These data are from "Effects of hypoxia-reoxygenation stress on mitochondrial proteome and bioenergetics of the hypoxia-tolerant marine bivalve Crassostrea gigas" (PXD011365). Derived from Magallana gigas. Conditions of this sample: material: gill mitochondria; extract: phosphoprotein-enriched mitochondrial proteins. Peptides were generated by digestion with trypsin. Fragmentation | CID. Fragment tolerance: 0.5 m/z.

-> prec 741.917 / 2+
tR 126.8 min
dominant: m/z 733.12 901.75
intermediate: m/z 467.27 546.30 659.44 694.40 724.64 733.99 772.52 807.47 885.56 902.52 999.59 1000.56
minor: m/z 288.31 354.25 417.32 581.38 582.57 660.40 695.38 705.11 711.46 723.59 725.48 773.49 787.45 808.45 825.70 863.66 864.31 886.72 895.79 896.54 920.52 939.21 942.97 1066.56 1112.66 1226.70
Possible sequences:
#1 QGANINLLLEELR, confident
Elemental formula: C64H111N19O21; Theoretical neutral mass: 1481.8202 Da; Matched intensity: 69%; Backbone bonds with an ion: 9 of 12; Source protein: Glutamate receptor-interacting protein 1 (CGI_10026499, K1S0N3); Location: 755-767; Neutral mass: 1481.819 Da; Order not shown by the fragments: Q1-A3, L12-R13
What each peak is:
288.31	y2
354.25	b4-NH3
417.32	y3
467.27	b5-NH3
546.30	y4
581.38	b6-NH3
659.44	y5
660.40	y5 iso1
694.40	b7-NH3
695.38	b7-NH3 iso1
711.46	b7
733.12	p-H2O²⁺
772.52	y6
773.49	y6 iso1
807.47	b8-NH3
808.45	b8-NH3 iso1
885.56	y7
886.72	y7 iso1
920.52	b9-NH3
999.59	y8
1000.56	y8 iso1
1066.56	b10
1112.66	y9
1226.70	y10